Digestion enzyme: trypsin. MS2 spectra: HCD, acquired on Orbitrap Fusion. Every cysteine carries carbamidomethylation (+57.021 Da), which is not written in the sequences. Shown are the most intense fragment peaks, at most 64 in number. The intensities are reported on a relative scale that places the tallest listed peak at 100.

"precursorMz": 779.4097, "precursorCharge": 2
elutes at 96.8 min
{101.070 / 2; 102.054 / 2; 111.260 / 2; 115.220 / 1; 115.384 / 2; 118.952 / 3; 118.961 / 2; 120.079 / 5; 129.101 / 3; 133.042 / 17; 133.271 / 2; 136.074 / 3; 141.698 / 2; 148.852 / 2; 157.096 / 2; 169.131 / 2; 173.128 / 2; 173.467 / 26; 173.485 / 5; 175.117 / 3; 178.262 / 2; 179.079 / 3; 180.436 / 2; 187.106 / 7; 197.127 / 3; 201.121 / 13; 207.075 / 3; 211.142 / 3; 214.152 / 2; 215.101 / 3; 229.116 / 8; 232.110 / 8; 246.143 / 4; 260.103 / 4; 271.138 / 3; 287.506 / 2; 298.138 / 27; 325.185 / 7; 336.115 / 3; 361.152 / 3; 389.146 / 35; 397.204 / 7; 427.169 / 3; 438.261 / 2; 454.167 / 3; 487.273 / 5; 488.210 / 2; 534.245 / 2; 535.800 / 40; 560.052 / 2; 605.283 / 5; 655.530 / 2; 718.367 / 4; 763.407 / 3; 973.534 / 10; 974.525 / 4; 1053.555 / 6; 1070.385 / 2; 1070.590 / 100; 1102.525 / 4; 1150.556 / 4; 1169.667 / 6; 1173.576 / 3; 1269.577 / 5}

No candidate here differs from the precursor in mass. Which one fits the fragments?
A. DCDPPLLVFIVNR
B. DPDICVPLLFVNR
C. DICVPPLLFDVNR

The answer is C.

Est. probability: 99%
Fragment annotation: 175.117 [y1+], 763.407 [y6+], 973.534 [y8+], 487.273 [y8++], 1070.590 [y9+], 535.800 [y9++], 1169.667 [y10+], 229.116 [b2+], 389.146 [b3+], 488.210 [b4+], 1053.555 [y9-NH3+], 201.121 [a2+], 361.152 [a3+], 169.131 [internal VP-CO], 187.106 [internal DV-CO], 197.127 [internal VP], 211.142 [internal PL], 215.101 [internal DV], 232.110 [internal CV-CO], 260.103 [internal CV], 120.079 [imm F], 133.042 [imm C(cam)]